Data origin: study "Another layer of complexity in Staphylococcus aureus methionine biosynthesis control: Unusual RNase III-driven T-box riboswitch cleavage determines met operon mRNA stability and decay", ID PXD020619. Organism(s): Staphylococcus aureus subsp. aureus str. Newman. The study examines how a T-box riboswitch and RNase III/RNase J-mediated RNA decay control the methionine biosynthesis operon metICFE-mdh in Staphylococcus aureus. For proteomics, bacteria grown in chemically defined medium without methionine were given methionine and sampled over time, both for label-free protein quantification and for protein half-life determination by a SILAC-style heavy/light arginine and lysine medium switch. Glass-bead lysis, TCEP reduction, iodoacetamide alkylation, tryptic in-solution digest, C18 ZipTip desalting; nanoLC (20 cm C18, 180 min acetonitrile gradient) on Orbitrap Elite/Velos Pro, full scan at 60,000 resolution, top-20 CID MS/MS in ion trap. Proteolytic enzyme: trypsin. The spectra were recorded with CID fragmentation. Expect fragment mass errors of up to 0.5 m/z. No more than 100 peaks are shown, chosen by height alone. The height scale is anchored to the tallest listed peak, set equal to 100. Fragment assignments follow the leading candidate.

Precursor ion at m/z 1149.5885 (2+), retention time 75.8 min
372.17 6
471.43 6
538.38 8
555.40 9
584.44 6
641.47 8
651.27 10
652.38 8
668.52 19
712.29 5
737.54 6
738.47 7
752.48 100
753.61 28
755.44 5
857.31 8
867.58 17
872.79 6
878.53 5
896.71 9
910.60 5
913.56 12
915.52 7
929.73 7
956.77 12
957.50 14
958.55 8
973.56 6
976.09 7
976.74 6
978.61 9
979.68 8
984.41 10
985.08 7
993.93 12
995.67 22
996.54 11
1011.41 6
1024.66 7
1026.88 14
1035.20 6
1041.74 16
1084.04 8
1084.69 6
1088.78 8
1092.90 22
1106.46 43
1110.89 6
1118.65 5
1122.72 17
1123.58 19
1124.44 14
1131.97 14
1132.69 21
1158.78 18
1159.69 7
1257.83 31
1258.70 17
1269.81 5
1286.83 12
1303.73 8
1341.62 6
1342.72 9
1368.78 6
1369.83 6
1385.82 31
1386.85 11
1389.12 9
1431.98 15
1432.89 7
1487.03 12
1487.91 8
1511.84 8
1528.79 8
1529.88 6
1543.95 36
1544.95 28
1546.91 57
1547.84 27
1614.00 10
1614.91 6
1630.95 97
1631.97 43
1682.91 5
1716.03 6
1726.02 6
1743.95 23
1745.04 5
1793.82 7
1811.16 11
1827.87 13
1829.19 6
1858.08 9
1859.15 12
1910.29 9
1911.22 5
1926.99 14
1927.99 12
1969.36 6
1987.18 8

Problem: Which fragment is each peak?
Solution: 471.43 y4, 584.44 y5, 752.48 y7, 867.58 y8, 995.67 y9, 1158.78 y10, 1257.83 y11, 1385.82 y12, 1487.03 y13, 1543.95 y14, 1630.95 y15, 1743.95 y16, 872.79 y16++, 1858.08 y17, 929.73 y17++, 993.93 y18++, 1092.90 y20++, 555.40 b5, 668.52 b6, 755.44 b7, 913.56 b9, 1041.74 b10, 1303.73 b12, 1546.91 b14, 1827.87 b17, 1926.99 b18, 978.61 y9-NH3, 1368.78 y12-NH3, 1614.00 y15-NH3, 1726.02 y16-H2O, 1035.20 y19-H2O++, 538.38 b5-NH3, 737.54 b7-H2O, 738.47 b7-NH3, 1024.66 b10-NH3, 1122.72 b11-H2O, 1123.58 b11-NH3, 1528.79 b14-H2O, 753.61 y7 isotope, 996.54 y9 isotope, 1124.44 b11-NH3 isotope, 1159.69 y10 isotope, 1258.70 y11 isotope, 1369.83 y12-NH3 isotope, 1386.85 y12 isotope, 1487.91 y13 isotope, 1544.95 y14 isotope, 1547.84 b14 isotope, 1614.91 y15-NH3 isotope, 1631.97 y15 isotope, 1745.04 y16 isotope, 1859.15 y17 isotope, 1927.99 b18 isotope

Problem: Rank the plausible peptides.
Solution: NPTQNISGTQVYQDPAIVQPK, probability 0.99

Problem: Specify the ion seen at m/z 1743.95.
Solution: Peak at m/z 1743.95, assigned y16: the last 16 residues (ISGTQVYQDPAIVQPK), charge 1+.